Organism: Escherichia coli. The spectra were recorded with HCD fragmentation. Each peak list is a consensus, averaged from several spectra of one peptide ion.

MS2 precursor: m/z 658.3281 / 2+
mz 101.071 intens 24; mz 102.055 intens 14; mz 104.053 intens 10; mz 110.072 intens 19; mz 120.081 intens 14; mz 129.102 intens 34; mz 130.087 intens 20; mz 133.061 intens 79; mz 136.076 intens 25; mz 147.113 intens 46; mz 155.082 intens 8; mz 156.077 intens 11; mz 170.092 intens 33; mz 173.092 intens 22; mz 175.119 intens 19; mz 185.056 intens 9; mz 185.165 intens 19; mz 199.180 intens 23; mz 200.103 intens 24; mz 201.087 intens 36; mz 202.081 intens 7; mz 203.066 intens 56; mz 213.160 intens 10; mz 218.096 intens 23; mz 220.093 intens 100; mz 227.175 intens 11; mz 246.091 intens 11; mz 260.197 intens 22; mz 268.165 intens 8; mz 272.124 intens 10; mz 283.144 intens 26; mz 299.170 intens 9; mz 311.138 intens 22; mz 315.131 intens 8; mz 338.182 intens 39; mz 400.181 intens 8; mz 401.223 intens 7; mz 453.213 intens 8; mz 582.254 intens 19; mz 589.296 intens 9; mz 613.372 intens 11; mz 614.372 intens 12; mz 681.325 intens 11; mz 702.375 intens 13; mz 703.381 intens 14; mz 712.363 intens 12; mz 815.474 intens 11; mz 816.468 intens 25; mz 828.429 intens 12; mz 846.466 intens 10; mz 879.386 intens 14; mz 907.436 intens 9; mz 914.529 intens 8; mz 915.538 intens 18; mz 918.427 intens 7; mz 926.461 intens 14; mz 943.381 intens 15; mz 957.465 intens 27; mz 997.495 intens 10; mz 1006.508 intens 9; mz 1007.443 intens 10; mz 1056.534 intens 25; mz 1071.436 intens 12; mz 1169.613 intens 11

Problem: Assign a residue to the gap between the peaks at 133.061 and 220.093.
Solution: That is a gap of 87.032, so it matches serine (S) (residue mass 87.032).

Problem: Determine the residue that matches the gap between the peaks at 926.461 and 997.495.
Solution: The distance between the peaks is 71.034, which fits the residue mass of alanine (A), 71.037.

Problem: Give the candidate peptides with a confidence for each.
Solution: VIGQNEAVDAVSN
Reliability: 99%

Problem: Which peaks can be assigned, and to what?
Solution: y2 = 220.093, y1 = 133.061, y2-NH3 = 203.066, Imm-Q = 101.071, a2 = 185.165, Imm-E = 102.055, b9 = 926.461, b7 = 712.363, b2 = 213.160, b10 = 997.495, internal IGQ = 299.170, internal NEA = 315.131, y2-H2O = 202.081

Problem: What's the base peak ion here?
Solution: The signal at m/z 220.093 corresponds to y2, namely the last 2 residues (SN), charge 1+.

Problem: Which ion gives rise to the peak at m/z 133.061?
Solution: The peak at m/z 133.061 is assigned to y1, which represents the last residue (N), charge 1+.

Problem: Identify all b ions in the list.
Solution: b2, b7, b9 and b10.

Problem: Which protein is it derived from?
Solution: Chaperone protein ClpB (clpB, P63284), residues 570 to 582.